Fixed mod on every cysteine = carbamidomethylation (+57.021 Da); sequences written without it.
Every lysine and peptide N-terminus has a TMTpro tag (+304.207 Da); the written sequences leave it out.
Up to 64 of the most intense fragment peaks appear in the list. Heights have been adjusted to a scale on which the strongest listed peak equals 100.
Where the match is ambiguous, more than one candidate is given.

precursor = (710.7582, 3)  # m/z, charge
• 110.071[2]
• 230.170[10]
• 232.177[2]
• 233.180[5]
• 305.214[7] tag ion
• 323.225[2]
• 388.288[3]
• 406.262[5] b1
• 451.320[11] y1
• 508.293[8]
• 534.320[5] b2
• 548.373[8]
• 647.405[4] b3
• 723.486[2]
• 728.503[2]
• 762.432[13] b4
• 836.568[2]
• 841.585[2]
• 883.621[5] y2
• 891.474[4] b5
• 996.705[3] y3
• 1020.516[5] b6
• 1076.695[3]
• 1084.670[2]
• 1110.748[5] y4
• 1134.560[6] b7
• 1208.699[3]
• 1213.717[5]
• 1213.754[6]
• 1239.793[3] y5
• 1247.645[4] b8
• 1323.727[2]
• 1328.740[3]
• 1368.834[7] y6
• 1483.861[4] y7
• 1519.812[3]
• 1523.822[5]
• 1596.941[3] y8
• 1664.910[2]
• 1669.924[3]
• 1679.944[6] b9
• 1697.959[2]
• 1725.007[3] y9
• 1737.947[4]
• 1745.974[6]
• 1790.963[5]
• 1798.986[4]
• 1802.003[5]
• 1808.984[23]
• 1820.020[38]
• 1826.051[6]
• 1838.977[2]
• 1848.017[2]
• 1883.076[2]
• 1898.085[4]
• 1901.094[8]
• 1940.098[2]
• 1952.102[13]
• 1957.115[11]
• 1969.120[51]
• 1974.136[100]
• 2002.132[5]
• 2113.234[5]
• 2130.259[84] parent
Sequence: TQLDEENLKK
Confidence: high
Modified residues: only the fixed ones | Elemental formula: C75[13C]21H163N17[15N]6O29 | Monoisotopic mass: 2129.2514 Da | Error: +0.7 ppm | Explained intensity: 33% | Bond coverage: 9 of 9 | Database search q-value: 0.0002 | Precursor neutral mass: 2129.253 Da

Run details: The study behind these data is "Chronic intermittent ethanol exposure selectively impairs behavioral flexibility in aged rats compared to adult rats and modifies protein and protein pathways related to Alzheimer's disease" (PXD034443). The biological material was derived from Rattus norvegicus. The sample: material: hippocampus; time: young adult (8 weeks old at start); tmt mix: ethanol gavage and water gavage rats; fraction: 1. Cleavage enzyme: trypsin. The peptides were measured on Q Exactive HF.